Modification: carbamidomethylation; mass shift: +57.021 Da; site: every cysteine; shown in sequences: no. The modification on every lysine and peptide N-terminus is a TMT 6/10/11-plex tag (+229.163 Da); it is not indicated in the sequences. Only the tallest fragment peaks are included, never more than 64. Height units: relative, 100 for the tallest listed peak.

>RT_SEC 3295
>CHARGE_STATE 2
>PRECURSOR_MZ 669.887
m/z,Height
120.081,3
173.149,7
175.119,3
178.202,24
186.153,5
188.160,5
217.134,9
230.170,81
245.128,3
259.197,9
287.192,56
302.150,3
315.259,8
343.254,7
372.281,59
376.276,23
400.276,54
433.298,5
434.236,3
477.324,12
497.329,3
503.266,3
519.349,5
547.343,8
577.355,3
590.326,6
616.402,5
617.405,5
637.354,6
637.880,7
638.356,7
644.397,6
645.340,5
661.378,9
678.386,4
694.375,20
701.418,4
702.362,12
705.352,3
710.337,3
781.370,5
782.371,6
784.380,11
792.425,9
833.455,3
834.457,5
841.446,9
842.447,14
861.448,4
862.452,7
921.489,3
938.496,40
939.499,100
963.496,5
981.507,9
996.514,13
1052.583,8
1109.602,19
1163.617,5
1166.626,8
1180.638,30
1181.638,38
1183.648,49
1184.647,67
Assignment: GLPFGCTK as its M+1 isotope (confidence 90%)
Modifications: only the fixed ones; Chemical formula: C55[13C]8H102N12[15N]2O15S; Monoisotopic mass: 1336.7579 Da; Intensity explained: 56%; Cleavages seen: 7 of 7; Observed mass: 1337.759 Da (M+1 peak); Order taken from the database: none
Annotation:
ion	m/z
imm. F	120.081
cleaved tag	230.170
a1	259.197
b1	287.192
PFG internal	302.150
a2	372.281
y1	376.276
b2	400.276
y2	477.324
b3	497.329
a4	616.402
a4 isotope	617.405
y3	637.354
y3 isotope	638.356
b4	644.397
y4	694.375
b5	701.418
a6	833.455
a6 isotope	834.457
y5	841.446
y5 isotope	842.447
b6	861.448
b6 isotope	862.452
y6	938.496
y6 isotope	939.499
Probably co-isolated: IGFMNNGK, 2+, precursor 669.88. Ions: y2 433.298, b3 547.343, b4 678.386, b5 792.425, b7 963.496, y7 996.514

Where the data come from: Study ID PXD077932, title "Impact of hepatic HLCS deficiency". The sample was obtained from Mus musculus. Conditions of this sample: run type: fraction series; material: liver; genotype: Hlcs floxed; time: 24 h fasted; tmt mix: eGFP-injected control and iCre-injected Hlcs liver knockout; fraction: 12. Proteins were subjected to digestion with trypsin. The mass spectrometer used was Orbitrap Fusion Lumos, with HCD as the fragmentation method.